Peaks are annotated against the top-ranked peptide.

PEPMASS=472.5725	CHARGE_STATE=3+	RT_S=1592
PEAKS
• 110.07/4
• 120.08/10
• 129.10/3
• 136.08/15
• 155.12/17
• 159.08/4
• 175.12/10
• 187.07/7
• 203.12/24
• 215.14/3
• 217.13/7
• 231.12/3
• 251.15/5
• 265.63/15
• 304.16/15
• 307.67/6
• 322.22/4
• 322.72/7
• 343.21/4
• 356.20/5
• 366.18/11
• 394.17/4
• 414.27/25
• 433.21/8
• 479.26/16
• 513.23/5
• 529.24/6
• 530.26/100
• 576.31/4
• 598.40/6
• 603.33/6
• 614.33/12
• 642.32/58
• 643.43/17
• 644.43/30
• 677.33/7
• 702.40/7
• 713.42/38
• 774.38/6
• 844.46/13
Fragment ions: 175.12 -> y1 +R; 304.16 -> y2 +E; 433.21 -> y3 +E; 530.26 -> y4 +P; 265.63 -> y4^2; 677.33 -> y5 +F; 774.38 -> y6 +P; 251.15 -> b2 +LH; 366.18 -> b3 +D; 479.26 -> b4 +L; 642.32 -> b5 +Y; 513.23 -> y4-NH3; 614.33 -> a5; 529.24 -> internal HDLY; 110.07 -> imm H; 120.08 -> imm F; 136.08 -> imm Y
Candidate sequences: {"LHDLYPFPEER": "99%"}
Chemical formula: C66H94N16O19
Intensity explained: 55%
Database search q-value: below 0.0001
Source protein: Large ribosomal subunit protein uL15 (rplO, Q72CG1)
Position in protein: 3-13
Species: Nitratidesulfovibrio vulgaris
Looks chimeric with: VMDALPGLK (2+, m/z 472.27): 231.12 -> b2; 414.27 -> y4; 598.40 -> y6; 713.42 -> y7; 844.46 -> y8

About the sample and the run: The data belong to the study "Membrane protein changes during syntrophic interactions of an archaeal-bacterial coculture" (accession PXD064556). Species in the dataset: Nitratidesulfovibrio vulgaris str. Hildenborough and Methanococcus maripaludis S2. Stationary-phase cells pelleted, washed, sonicated in Tris; 100 µg protein reduced, alkylated and trypsin-digested by protein aggregation capture; peptides analysed by EASY nanoLC1000 with Orbitrap Exploris 480 MS/MS, label-free. Experimental condition: material: whole cells; medium: CCMA medium, anaerobic, 37 °C; time: stationary phase. Digestion of the proteins employed trypsin. Instrument: Orbitrap Exploris 480; fragmentation: HCD.